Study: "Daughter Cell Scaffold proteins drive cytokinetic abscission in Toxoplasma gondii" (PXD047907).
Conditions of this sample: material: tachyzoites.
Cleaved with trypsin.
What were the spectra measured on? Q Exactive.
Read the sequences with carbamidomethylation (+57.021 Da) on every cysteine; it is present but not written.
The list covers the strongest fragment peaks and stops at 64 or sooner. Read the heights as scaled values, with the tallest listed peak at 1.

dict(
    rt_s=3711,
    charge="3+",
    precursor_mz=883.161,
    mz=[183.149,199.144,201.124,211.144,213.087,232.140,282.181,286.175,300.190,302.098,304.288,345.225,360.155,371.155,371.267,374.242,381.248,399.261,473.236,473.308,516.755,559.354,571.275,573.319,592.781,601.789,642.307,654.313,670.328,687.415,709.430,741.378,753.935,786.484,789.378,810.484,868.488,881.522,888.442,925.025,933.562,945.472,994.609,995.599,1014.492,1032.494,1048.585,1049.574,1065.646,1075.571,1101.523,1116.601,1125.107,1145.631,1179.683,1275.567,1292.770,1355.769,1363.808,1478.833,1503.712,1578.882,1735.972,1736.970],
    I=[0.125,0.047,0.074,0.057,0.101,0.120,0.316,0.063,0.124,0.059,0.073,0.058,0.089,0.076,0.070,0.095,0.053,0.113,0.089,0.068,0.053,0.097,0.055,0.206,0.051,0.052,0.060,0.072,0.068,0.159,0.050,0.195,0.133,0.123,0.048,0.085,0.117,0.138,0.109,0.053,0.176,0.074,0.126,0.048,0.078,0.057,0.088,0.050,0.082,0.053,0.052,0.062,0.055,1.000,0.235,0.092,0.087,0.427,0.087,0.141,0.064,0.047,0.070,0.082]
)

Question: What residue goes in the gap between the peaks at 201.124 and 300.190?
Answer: Measured gap 99.066 versus residue mass 99.068: a match to valine (V).

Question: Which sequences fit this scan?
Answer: LSVVVDDALGTVDAINALATHVVGAVK
Chance of being right: 99%

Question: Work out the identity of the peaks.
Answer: {"282.18": "b3-H2O", "1179.68": "y12", "1478.83": "y15", "881.52": "y9", "994.61": "y10", "300.19": "b3", "868.49": "y18(2+)", "399.26": "b4", "374.24": "y4", "1363.81": "y14", "1292.77": "y13", "810.48": "y8", "1065.65": "y11", "1736.97": "y18 13C", "201.12": "b2", "371.27": "a4", "1735.97": "y18", "473.31": "y5", "286.18": "int(SVV)", "1116.60": "y23-NH3(2+)", "302.10": "int(DDA)", "1125.11": "y23(2+)", "925.03": "y19(2+)", "1075.57": "y22(2+)", "381.25": "b4-H2O", "709.43": "y7"}
Further peaks fit a co-eluting peptide: VPGTDSLAFGSCTPLPDFVQTLIGR, charge 3, m/z 883.45; its peaks: y2 232.14, y3 345.23, y5 559.35, y6 687.42, b8 741.38, y7 786.48, b9 888.44, b10 945.47, b11 1032.49, y9 1048.59, y10 1145.63, y12 1355.77, b15 1503.71